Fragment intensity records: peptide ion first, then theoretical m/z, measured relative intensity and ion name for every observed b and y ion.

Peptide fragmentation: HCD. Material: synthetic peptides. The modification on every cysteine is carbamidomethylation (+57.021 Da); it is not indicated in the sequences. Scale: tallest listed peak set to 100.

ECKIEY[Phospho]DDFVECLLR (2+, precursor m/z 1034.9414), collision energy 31
x=175.12 y=47 y1
x=288.20 y=13 y2
x=290.08 y=53 b2
x=418.18 y=15 b3
x=531.26 y=64 b4
x=561.32 y=54 y4
x=660.30 y=14 b5
x=690.36 y=62 y5
x=789.43 y=23 y6
x=890.40 y=100 y13^2+
x=936.50 y=77 y7
x=970.42 y=20 y14^2+
x=1051.52 y=69 y8
x=1166.55 y=59 y9
x=1409.58 y=72 y10
x=1538.62 y=97 y11
x=1651.71 y=72 y12

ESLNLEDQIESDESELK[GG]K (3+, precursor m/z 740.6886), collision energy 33
x=147.11 y=22 y1
x=217.08 y=28 b2
x=330.17 y=8 b3
x=389.25 y=65 y2
x=444.21 y=10 b4
x=502.33 y=37 y3
x=557.29 y=12 b5
x=631.38 y=25 y4
x=686.34 y=9 b6
x=718.41 y=53 y5
x=801.36 y=8 b7
x=832.39 y=8 y13^2+
x=847.45 y=35 y6
x=888.93 y=5 y14^2+
x=929.42 y=13 b8
x=962.48 y=38 y7
x=1049.51 y=100 y8
x=1178.55 y=86 y9
x=1291.64 y=26 y10
x=1534.72 y=7 y12

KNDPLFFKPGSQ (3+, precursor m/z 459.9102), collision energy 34
x=147.08 y=35 y1
x=234.11 y=12 y2
x=243.15 y=10 b2
x=291.13 y=4 y3
x=358.17 y=65 b3
x=388.18 y=100 y4
x=455.22 y=55 b4
x=516.28 y=24 y5
x=568.31 y=61 b5
x=616.33 y=1 b11^2+
x=663.35 y=25 y6
x=715.38 y=9 b6
x=810.41 y=16 y7
x=862.45 y=3 b7
x=990.54 y=1 b8

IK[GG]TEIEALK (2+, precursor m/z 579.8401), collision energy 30
x=147.11 y=29 y1
x=260.20 y=10 y2
x=331.23 y=12 y3
x=356.23 y=13 b2
x=414.73 y=2 b6^2+
x=450.25 y=3 b7^2+
x=457.28 y=4 b3
x=460.28 y=9 y4
x=523.30 y=38 y8^2+
x=573.36 y=6 y5
x=586.32 y=3 b4
x=699.40 y=4 b5
x=702.40 y=13 y6
x=803.45 y=100 y7
x=828.45 y=8 b6
x=899.48 y=22 b7
x=1012.57 y=6 b8
x=1045.59 y=25 y8

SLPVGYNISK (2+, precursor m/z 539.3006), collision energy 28
x=201.12 y=6 b2
x=234.14 y=1 y2
x=439.24 y=100 y8^2+
x=681.36 y=18 y6
x=780.43 y=6 y7
x=877.48 y=17 y8

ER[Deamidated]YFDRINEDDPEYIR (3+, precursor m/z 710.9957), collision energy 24
x=175.12 y=4 y1
x=287.14 y=10 b2
x=288.20 y=4 y2
x=339.18 y=43 y5^2+
x=396.70 y=6 y6^2+
x=450.20 y=4 b3
x=451.27 y=6 y3
x=491.24 y=1 b7^2+
x=518.73 y=2 y8^2+
x=548.26 y=2 b8^2+
x=575.75 y=4 y9^2+
x=580.31 y=3 y4
x=670.30 y=1 b10^2+
x=677.36 y=53 y5
x=710.35 y=24 y11^2+
x=727.81 y=3 b11^2+
x=767.86 y=28 y12^2+
x=792.39 y=13 y6
x=841.39 y=44 y13^2+
x=907.42 y=14 y7
x=922.93 y=100 y14^2+
x=1036.46 y=8 y8
x=1150.50 y=7 y9

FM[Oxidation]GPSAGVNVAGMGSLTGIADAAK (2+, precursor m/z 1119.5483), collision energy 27
x=289.19 y=13 y3
x=404.21 y=16 y4
x=475.25 y=45 y5
x=607.25 y=23 b6
x=645.36 y=26 y7
x=746.40 y=26 y8
x=763.34 y=16 b8
x=859.49 y=16 y9
x=943.99 y=35 y21^2+
x=946.52 y=13 y10
x=972.50 y=84 y22^2+
x=976.46 y=35 b10
x=1003.54 y=55 y11
x=1104.51 y=10 b12
x=1134.58 y=16 y12
x=1191.60 y=87 y13
x=1235.55 y=16 b13
x=1262.64 y=100 y14
x=1361.71 y=16 y15
x=1475.75 y=77 y16
x=1574.82 y=13 y17
x=1631.84 y=61 y18
x=1702.88 y=16 y19
x=1943.99 y=13 y22

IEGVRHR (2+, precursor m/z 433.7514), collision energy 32
x=175.12 y=100 y1
x=243.13 y=18 b2
x=284.18 y=4 y4^2+
x=300.16 y=6 b3
x=312.18 y=22 y2
x=312.69 y=97 y5^2+
x=346.70 y=2 b6^2+
x=377.21 y=18 y6^2+
x=468.28 y=8 y3
x=555.32 y=41 b5
x=624.37 y=12 y5
x=692.38 y=38 b6
x=753.41 y=10 y6